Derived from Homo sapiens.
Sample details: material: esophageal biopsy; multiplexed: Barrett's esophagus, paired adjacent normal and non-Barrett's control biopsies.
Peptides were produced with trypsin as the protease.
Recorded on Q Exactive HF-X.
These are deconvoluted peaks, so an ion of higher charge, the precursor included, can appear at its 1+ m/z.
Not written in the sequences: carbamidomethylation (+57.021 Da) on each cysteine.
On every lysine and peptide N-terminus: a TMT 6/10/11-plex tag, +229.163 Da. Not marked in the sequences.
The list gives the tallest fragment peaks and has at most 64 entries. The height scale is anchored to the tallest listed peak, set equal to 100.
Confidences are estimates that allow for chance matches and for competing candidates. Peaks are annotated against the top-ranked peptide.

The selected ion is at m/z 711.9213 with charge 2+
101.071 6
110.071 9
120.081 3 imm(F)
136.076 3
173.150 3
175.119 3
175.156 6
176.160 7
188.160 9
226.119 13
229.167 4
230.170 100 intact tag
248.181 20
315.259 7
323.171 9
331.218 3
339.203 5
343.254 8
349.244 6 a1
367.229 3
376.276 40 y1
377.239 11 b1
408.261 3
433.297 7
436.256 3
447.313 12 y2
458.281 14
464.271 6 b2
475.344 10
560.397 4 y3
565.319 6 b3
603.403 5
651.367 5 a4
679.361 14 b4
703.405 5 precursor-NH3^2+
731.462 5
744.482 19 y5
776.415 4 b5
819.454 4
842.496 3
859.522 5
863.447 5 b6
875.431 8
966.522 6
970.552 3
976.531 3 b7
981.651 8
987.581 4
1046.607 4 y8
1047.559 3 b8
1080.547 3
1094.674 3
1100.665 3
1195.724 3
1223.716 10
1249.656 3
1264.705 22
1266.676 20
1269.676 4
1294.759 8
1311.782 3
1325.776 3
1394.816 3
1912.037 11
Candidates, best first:
#1 FSTNPSLAK	very strong, 99%
Chemical formula: C59[13C]8H109N13[15N]2O18 | Calculated monoisotopic mass: 1421.8284 Da | Mass error: -0.3 ppm | Bond coverage: 8 of 8 | Protein: Gastric triacylglycerol lipase (LIPF, P07098) | Residues: 182-190 | Species: Homo sapiens | Precursor neutral mass: 1421.828 Da | Cleavage: one end was not made by the enzyme | Order not fixed by the main ion series: none